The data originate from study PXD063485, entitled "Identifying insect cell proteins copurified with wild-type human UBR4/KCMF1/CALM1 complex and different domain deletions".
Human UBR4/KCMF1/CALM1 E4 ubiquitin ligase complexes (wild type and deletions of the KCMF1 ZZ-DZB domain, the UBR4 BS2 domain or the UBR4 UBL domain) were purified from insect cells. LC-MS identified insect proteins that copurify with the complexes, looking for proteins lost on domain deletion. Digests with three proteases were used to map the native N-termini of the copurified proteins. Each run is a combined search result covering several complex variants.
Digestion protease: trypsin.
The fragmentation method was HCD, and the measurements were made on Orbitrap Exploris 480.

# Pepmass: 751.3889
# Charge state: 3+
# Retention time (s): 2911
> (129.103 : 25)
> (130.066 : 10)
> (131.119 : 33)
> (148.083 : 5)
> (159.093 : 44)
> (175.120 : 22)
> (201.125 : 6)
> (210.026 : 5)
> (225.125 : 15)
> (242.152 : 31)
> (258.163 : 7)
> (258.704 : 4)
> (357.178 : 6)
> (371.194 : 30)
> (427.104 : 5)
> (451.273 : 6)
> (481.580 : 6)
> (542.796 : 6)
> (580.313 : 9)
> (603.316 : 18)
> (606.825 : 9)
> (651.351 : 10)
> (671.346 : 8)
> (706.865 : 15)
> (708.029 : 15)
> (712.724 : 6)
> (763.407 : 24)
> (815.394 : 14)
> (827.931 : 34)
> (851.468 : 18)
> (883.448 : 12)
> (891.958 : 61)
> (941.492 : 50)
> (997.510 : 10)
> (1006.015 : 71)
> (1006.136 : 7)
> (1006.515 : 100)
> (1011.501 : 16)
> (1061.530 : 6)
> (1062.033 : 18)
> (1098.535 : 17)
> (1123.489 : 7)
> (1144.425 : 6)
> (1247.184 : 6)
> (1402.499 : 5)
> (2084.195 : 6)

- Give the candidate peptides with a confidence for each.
  LQEVQELAEQLRPDAEVER
P(correct): 99%
Runners-up: none close

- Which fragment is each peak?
  y1: 175.120
b2-NH3: 225.125
b2: 242.152
internal QEV: 357.178
b3: 371.194
y9++: 542.796
b5-H2O: 580.313
y5: 603.316
y10++: 606.825
y11++: 671.346
y12++: 706.865
y13++: 763.407
y7: 815.394
y14++: 827.931
y15-NH3++: 883.448
y15++: 891.958
y16++: 941.492
y17-NH3++: 997.510
y17++: 1006.015
y17++ M+1: 1006.515
y18-NH3++: 1061.530